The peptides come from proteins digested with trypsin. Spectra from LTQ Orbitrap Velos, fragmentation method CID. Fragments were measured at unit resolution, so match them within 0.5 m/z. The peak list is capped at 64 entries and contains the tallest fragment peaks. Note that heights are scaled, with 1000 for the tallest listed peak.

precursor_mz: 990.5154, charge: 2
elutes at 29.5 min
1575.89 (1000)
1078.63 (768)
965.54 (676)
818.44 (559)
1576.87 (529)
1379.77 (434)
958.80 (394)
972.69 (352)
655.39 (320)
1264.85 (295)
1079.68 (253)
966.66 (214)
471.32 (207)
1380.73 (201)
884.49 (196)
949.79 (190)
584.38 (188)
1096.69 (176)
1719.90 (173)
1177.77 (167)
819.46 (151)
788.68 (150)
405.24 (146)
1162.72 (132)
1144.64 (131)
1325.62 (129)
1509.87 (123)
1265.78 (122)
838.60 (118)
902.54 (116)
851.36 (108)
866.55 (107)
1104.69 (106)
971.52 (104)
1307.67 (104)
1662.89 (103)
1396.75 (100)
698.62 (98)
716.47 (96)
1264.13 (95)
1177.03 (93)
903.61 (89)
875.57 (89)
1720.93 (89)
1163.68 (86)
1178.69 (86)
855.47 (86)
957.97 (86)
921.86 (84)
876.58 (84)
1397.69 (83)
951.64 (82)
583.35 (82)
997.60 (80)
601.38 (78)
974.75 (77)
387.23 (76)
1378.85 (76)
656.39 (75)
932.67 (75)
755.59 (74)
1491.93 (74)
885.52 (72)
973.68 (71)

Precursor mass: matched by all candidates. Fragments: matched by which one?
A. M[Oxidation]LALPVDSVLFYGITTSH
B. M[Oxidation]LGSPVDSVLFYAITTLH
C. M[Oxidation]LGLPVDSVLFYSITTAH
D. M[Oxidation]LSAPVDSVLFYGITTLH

Option B. How many b and y ions does each candidate match? 1 for A, 21 for B, 2 for C and 8 for D.

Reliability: 99%
Identified fragments: 471.32 is y4+, 584.38 is y5+, 655.39 is y6+, 818.44 is y7+, 965.54 is y8+, 1078.63 is y9+, 1177.77 is y10+, 1264.85 is y11+, 1379.77 is y12+, 1575.89 is y14+, 788.68 is y14++, 1662.89 is y15+, 1719.90 is y16+, 405.24 is b4+, 601.38 is b6+, 716.47 is b7+, 902.54 is b9+, 1162.72 is b11+, 1325.62 is b12+, 1396.75 is b13+, 1509.87 is b14+, 387.23 is b4-H2O+, 583.35 is b6-H2O+, 884.49 is b9-H2O+, 997.60 is b10-H2O+, 1144.64 is b11-H2O+, 1307.67 is b12-H2O+, 1378.85 is b13-H2O+, 1491.93 is b14-H2O+, 656.39 is y6+ 13C, 819.46 is y7+ 13C, 885.52 is b9-H2O+ 13C, 966.66 is y8+ 13C, 1079.68 is y9+ 13C, 1163.68 is b11+ 13C, 1178.69 is y10+ 13C, 1265.78 is y11+ 13C, 1380.73 is y12+ 13C, 1397.69 is b13+ 13C, 1576.87 is y14+ 13C, 1720.93 is y16+ 13C